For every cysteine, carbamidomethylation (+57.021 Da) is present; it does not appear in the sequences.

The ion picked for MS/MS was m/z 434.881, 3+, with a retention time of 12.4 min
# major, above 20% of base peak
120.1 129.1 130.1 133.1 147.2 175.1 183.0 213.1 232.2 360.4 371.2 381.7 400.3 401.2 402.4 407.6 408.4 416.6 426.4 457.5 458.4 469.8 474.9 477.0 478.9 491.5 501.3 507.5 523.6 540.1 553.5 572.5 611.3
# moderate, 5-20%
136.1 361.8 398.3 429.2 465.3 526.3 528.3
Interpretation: CPLQEM(ox)KPQR (0.99)
Mods: oxidation on M6
Chemical formula: C53H91N17O17S2
Organism: Homo sapiens
Order not shown by the fragments: Q4-M6, P8-Q9
Assignments: {"y1": 175.1, "y3": 400.3, "y4": 528.3, "y8^2+": 523.6, "y9^3+": 381.7, "b3": 371.2, "a1": 133.1, "precursor-H2O^3+": 429.2, "y3 13C": 401.2}

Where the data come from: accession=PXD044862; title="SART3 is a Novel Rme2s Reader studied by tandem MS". The sample analysed here came from Homo sapiens. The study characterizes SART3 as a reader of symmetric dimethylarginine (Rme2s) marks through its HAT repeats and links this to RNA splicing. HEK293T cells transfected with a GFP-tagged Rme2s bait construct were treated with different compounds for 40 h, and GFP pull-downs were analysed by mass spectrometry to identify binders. Experimental condition: strain: HEK293T; material: cells; extract: GFP-Trap immunoprecipitation. The peptides come from proteins digested with trypsin. Instrument = Orbitrap Fusion; fragmentation = HCD. Low-resolution MS/MS; allow 0.5 m/z on fragment masses.